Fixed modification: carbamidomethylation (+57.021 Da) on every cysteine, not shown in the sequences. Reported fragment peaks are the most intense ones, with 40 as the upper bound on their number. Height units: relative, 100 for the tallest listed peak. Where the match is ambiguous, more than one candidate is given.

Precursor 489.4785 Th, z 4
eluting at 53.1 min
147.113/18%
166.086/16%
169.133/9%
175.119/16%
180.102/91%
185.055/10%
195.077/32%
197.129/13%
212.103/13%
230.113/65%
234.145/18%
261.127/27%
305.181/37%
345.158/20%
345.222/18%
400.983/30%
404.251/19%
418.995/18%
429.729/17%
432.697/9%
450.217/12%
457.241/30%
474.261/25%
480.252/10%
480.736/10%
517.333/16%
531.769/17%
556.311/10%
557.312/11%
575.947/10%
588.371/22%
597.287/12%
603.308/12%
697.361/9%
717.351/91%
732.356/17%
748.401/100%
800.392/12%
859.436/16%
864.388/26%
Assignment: DNSKDTTMDHLHAENVK (confidence 90%)
Molecular formula: C79H127N25O31S | Monoisotopic mass: 1953.8851 Da | Precursor error: -0.1 ppm | Intensity explained: 9% | Cleavages seen: 6 of 16 | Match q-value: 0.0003 | Protein match: FERM domain-containing protein (TRIADDRAFT_25177, B3RY21) | Position in protein: 510-526 | Observed mass: 1953.885 Da
Fragment ions: 474.261 (y8++) | 147.113 (y1) | 531.769 (y9++) | 597.287 (y10++) | 575.947 (y15+++) | 697.361 (y6)
Likely also present: IM[+15.9949]NEEGLR, charge 2, m/z 489.24; its peaks: 175.119 (y1) | 261.127 (b2) | 345.222 (y3) | 603.308 (y5) | 717.351 (y6) | 864.388 (y7)

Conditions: The sample derives from Trichoplax sp. H2. Sample conditions: material: whole animals. Proteolysis: trypsin. The fragmentation method was HCD, and the measurements were made on Q Exactive.